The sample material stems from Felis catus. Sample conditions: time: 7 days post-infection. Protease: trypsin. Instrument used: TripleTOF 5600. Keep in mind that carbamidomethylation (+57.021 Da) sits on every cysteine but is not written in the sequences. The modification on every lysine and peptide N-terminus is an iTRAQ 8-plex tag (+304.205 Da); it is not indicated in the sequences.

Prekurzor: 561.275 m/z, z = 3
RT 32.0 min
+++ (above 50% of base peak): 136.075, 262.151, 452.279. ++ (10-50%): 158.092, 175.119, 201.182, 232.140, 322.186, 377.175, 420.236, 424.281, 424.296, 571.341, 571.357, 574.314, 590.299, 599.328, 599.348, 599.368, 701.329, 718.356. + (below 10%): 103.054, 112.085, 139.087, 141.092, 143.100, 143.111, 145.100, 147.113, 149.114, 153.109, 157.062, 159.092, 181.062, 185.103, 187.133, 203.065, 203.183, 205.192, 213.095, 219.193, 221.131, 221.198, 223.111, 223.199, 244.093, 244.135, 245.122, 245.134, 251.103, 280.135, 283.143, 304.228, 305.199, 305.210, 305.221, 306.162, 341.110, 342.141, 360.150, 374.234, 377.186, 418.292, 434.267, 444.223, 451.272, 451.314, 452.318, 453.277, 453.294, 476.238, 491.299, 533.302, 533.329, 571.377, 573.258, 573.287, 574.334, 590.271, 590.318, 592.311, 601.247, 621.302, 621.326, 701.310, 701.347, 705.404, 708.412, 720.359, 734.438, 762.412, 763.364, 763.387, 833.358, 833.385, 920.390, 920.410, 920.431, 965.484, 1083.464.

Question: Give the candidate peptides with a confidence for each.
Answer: FFYSDQNVDSR, probability 0.99

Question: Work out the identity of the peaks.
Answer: 262.151 (y2), 452.279 (b1), 136.075 (Y immonium), 599.348 (b2), 175.119 (y1), 571.357 (a2), 377.175 (y3), 718.356 (y6), 701.329 (y6-NH3), 424.281 (a1), 590.299 (y5), 158.092 (y1-NH3), 245.122 (y2-NH3), 305.210 (cleaved tag), 920.410 (y8), 476.238 (y4), 360.150 (y3-NH3), 203.065 (SD internal), 762.412 (b3), 573.258 (y5-NH3), 244.093 (DQ internal), 833.385 (y7), 251.103 (YS internal), 1083.464 (y9)

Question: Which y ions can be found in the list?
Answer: y1, y2, y3, y4, y5, y6, y7, y8 and y9.

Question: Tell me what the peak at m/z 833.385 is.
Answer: m/z 833.385 represents y7, namely the last 7 residues (DQNVDSR), charge 1+.

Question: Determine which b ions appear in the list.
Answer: b1, b2 and b3.

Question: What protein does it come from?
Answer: Talin 1 (TLN1, A0ABI7X3Y4), residues 197 to 207; it is shared, with other genes numbering 1.